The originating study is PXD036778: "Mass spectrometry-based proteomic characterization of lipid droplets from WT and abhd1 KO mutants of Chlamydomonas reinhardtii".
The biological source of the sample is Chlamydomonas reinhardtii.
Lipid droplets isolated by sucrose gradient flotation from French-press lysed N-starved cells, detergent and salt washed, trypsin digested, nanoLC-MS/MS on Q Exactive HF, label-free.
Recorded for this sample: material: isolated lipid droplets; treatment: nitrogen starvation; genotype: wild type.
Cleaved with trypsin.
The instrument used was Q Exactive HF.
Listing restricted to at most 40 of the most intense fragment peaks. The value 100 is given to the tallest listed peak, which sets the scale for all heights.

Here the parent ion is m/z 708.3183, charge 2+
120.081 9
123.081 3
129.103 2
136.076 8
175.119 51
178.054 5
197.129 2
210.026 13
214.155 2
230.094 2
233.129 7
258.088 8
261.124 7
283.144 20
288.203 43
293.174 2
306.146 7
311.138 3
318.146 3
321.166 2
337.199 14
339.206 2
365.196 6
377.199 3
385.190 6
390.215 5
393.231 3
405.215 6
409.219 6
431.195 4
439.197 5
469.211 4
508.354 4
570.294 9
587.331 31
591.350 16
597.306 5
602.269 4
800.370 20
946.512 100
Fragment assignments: 120.081: F immonium, 136.076: Y immonium, 175.119: y1+, 283.144: a2+, 288.203: y2+, 306.146: internal TGF, 311.138: b2+, 439.197: y3+, 469.211: b4+, 602.269: y4+, 800.370: y6+
Interpretation: FYTGFPTYC[Trioxidation]IR - 90%
Modified residues: trioxidation on C9; Elemental formula: C66H90N14O19S; Calculated monoisotopic mass: 1414.6227 Da; Error: -0.5 ppm; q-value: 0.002; Source protein: Mitochondrial substrate carrier protein (CHLRE_16g672650v5, A0A2K3CVN0); Species: Chlamydomonas reinhardtii; Precursor neutral mass: 1414.622 Da; Order not shown by the fragments: F1-Y2, T3-G4, P6-T7